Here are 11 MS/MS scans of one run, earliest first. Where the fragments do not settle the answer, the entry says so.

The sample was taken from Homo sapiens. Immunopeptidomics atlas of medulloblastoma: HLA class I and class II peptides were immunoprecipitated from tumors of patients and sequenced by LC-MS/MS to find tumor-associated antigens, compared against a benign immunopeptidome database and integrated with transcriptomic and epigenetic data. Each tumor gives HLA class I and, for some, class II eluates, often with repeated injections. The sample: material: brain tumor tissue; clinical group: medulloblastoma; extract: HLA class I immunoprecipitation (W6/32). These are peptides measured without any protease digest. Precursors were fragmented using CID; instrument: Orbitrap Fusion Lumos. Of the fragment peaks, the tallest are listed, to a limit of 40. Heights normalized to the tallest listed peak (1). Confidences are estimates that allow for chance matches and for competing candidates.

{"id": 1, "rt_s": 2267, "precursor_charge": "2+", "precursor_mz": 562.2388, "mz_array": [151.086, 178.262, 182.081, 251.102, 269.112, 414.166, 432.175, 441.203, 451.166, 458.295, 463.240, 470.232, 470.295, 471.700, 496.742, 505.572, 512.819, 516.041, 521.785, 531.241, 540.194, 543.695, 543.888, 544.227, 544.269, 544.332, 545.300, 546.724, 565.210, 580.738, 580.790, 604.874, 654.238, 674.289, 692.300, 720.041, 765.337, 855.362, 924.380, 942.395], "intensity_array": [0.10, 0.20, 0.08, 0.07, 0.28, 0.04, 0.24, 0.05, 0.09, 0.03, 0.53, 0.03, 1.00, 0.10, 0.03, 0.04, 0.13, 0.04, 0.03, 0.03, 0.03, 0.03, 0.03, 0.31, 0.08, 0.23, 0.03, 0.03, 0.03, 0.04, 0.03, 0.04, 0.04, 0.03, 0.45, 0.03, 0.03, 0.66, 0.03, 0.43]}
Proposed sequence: HPENDVYSY, confident
Error: +1.1 ppm | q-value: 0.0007 | Measured neutral mass: 1122.463 Da
Identified fragments:
182.08  y1
251.10  y2-H2O
269.11  y2
414.17  y3-H2O
432.18  y3
471.70  b8 2+
531.24  y4
674.29  b6-H2O
692.30  b6
855.36  b7
924.38  b8-H2O
942.40  b8

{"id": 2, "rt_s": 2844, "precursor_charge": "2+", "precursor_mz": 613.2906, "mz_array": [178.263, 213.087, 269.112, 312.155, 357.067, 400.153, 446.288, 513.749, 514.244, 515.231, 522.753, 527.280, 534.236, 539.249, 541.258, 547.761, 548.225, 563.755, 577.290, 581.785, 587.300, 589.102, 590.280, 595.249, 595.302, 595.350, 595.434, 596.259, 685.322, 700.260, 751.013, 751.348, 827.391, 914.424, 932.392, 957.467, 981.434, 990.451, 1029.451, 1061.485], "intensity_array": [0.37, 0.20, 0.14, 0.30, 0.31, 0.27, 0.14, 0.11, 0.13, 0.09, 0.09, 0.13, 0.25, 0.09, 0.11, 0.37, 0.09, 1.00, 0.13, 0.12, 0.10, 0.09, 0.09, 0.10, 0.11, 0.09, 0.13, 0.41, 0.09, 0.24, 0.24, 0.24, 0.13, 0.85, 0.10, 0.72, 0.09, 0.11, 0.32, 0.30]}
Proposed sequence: VPDPEFSGKSY, confident
Error: +0.3 ppm | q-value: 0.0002 | Measured neutral mass: 1224.567 Da
Identified fragments:
213.09  int(PD)
269.11  y2
312.16  b3
513.75  b10-H2O 2+
514.24  b10-NH3 2+
515.23  y9 2+
522.75  b10 2+
541.26  y5
563.76  y10 2+
685.32  b6
914.42  y8
957.47  b9
1029.45  y9

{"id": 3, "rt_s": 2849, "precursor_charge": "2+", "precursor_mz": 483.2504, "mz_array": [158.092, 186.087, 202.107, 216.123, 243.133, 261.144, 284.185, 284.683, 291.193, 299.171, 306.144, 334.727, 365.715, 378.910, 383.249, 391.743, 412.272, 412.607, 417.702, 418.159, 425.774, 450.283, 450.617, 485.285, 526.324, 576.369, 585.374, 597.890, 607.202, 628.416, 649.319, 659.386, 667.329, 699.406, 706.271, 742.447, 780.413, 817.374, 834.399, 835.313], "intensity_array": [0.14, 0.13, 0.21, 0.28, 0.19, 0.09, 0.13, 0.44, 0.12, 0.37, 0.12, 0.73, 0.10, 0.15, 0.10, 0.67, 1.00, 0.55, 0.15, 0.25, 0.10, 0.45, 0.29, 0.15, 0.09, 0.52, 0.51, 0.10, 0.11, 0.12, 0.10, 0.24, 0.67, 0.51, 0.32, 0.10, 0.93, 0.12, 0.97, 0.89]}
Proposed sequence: NAIKDYEL, confident
Error: -0.3 ppm | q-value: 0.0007 | Measured neutral mass: 964.486 Da
Identified fragments:
158.09  a2
186.09  b2
243.13  y2-H2O
261.14  y2
299.17  b3
417.70  b7 2+
649.32  y5-H2O
667.33  y5
780.41  y6
817.37  b7-NH3
834.40  b7

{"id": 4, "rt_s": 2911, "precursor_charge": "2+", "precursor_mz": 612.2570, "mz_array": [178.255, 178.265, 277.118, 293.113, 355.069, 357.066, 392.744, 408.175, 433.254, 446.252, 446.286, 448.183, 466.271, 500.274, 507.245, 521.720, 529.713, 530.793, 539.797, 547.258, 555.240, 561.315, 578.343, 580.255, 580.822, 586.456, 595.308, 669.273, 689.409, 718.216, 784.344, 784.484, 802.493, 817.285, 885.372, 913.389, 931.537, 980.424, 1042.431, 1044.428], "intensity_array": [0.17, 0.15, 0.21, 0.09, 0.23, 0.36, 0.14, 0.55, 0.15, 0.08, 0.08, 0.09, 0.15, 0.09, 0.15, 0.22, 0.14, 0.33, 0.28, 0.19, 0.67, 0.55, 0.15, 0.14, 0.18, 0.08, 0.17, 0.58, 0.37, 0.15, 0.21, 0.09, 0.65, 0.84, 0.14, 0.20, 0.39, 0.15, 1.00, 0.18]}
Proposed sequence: NPDDITQEEY, probable
Error: +0.4 ppm | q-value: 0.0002 | Measured neutral mass: 1222.499 Da
Identified fragments:
293.11  y2-H2O
555.24  b5
669.27  y5
784.34  b7
913.39  b8
1042.43  b9

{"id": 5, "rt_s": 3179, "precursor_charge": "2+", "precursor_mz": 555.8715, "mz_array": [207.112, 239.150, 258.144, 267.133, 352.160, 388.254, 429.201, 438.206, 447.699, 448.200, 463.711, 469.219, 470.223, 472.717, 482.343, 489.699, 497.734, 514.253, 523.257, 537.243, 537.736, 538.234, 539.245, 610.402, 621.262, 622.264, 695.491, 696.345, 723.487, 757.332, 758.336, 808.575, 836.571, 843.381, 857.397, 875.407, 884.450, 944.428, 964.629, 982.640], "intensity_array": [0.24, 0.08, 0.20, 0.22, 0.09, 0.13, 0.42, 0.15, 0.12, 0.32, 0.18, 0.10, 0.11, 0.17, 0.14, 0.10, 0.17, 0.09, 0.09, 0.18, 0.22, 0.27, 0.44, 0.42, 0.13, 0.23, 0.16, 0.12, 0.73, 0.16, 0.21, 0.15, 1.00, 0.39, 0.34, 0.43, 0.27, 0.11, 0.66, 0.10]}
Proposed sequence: IRLVQILQK, possible / RLLVQILQK, possible
Measured neutral mass: 1109.728 Da
Identified fragments for the leading candidate:
258.14  y2-NH3
388.25  y3
482.34  b4
610.40  b5
695.49  a6
723.49  b6
808.58  a7
836.57  b7
964.63  b8
Probable co-eluting peptide: AYPHNLM(ox)TF [z=2] - y2 267.13, b4 469.22, b6 696.35, b7 843.38, y7 875.41, b8 944.43

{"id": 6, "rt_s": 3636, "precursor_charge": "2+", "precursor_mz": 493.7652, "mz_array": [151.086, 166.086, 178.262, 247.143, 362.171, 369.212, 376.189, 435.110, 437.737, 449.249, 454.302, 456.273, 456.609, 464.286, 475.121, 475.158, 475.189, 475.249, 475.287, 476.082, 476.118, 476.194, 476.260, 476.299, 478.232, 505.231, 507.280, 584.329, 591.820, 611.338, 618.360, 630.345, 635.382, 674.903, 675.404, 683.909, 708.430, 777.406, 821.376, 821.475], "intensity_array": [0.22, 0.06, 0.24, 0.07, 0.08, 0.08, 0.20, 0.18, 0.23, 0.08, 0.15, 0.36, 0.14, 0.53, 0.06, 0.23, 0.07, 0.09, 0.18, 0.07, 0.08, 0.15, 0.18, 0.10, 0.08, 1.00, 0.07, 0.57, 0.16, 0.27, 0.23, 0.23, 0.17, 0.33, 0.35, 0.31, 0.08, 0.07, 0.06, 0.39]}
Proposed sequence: LPTAVEPLM(ox), likely
Measured neutral mass: 985.516 Da
Identified fragments:
369.21  int(PTAV)
376.19  y3
464.29  b5-H2O
505.23  y4
611.34  b6
821.48  b8

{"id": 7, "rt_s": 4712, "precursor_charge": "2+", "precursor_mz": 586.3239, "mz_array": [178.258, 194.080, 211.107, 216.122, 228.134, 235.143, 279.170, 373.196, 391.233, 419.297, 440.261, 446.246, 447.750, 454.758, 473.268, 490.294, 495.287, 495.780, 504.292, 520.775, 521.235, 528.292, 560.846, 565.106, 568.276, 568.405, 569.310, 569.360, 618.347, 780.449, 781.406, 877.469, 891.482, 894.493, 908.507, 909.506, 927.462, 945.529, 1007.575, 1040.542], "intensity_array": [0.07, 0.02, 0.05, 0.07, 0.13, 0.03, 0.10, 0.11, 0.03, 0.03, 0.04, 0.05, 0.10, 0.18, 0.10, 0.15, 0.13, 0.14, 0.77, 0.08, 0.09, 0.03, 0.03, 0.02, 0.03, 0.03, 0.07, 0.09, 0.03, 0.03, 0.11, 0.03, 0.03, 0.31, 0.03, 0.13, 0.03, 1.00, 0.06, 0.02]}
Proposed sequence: VYKYPFELI, probable
Error: +0.6 ppm | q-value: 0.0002 | Measured neutral mass: 1170.633 Da
Identified fragments:
235.14  a2
391.23  b3
446.25  y7-H2O 2+
520.78  b8 2+
618.35  y5
781.41  y6
909.51  y7
927.46  b7
1040.54  b8

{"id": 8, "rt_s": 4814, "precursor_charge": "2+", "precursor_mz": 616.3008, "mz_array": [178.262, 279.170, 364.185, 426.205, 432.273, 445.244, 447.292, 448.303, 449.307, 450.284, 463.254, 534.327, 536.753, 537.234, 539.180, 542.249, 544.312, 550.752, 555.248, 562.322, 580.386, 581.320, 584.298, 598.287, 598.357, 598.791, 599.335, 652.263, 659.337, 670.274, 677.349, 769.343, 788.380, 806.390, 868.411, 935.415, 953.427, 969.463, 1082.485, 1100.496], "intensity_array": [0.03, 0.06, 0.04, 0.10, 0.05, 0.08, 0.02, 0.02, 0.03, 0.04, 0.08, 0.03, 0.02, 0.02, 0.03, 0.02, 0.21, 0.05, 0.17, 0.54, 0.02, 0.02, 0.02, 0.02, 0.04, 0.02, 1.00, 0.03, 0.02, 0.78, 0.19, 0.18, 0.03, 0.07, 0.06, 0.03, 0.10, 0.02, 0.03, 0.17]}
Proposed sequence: VYTVVDEM(ox)FL, confident
Error: +2.3 ppm | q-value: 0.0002 | Measured neutral mass: 1230.587 Da
Identified fragments:
279.17  y2
364.19  b3
426.21  y3
445.24  b4-H2O
463.25  b4
534.33  a5
537.23  y4-H2O
539.18  int(DEM(ox)F)
544.31  b5-H2O
555.25  y4
562.32  b5
584.30  parent-CH4SO 2+
652.26  y5-H2O
659.34  b6-H2O
670.27  y5
677.35  b6
769.34  y6
788.38  b7-H2O
806.39  b7
868.41  y7
935.42  b8-H2O
953.43  b8
969.46  y8
1082.49  b9-H2O
1100.50  b9

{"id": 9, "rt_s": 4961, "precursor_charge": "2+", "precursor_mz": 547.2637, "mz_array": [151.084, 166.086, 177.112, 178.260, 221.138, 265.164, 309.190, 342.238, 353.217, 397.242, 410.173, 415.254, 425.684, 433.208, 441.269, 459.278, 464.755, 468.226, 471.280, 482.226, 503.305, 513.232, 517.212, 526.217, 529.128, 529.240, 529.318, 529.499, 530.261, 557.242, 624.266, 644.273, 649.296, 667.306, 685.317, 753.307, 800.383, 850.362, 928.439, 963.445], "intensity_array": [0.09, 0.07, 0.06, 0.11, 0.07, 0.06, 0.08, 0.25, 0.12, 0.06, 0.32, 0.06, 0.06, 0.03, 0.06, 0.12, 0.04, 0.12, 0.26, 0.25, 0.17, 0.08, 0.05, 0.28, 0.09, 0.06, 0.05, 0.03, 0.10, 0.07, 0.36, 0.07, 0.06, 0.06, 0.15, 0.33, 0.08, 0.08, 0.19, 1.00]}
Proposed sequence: SPFPELEQF, probable
Error: +0.1 ppm | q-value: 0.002 | Measured neutral mass: 1092.513 Da
Identified fragments:
166.09  y1
800.38  b7
928.44  b8
Probable co-eluting peptide: SPEYFEPIL [z=2] - y3 342.24, y4 471.28, b5 624.27, b6 753.31, b7 850.36, b8 963.45

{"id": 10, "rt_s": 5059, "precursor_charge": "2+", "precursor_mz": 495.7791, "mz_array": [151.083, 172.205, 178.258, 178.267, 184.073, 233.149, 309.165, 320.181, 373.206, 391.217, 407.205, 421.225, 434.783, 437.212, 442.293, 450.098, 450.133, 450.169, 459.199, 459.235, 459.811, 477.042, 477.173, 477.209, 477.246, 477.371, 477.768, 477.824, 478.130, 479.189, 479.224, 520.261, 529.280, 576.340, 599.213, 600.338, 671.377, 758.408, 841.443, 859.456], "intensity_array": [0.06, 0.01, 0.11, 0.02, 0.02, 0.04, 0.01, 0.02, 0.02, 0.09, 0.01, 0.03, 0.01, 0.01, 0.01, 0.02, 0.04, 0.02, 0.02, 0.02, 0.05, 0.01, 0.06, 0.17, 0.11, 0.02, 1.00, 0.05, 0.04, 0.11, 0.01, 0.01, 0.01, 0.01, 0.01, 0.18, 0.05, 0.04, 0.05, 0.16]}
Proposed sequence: LPFLEASTL, confident
Error: +0.3 ppm | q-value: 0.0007 | Measured neutral mass: 989.544 Da
Identified fragments:
233.15  y2
320.18  y3
373.21  y4-H2O
391.22  y4
520.26  y5
600.34  b5
671.38  b6
758.41  b7
841.44  b8-H2O
859.46  b8

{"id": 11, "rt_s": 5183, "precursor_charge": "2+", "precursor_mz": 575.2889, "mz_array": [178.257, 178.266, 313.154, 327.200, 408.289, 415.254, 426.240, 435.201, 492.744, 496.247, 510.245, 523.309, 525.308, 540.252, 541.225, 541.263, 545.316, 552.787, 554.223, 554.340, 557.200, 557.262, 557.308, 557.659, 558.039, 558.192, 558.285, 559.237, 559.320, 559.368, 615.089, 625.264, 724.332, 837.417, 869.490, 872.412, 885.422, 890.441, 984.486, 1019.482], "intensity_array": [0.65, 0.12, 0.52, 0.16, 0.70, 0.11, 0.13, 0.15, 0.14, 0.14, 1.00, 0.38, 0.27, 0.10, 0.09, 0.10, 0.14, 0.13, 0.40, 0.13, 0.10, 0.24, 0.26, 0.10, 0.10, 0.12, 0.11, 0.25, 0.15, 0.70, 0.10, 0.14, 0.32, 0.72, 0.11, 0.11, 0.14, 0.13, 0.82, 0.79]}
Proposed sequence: VYQSM(ox)VLFF, probable
Error: +4.9 ppm | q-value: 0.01 | Measured neutral mass: 1148.563 Da
Identified fragments:
313.15  y2
426.24  y3
525.31  y4
625.26  b5
724.33  b6
837.42  b7
984.49  b8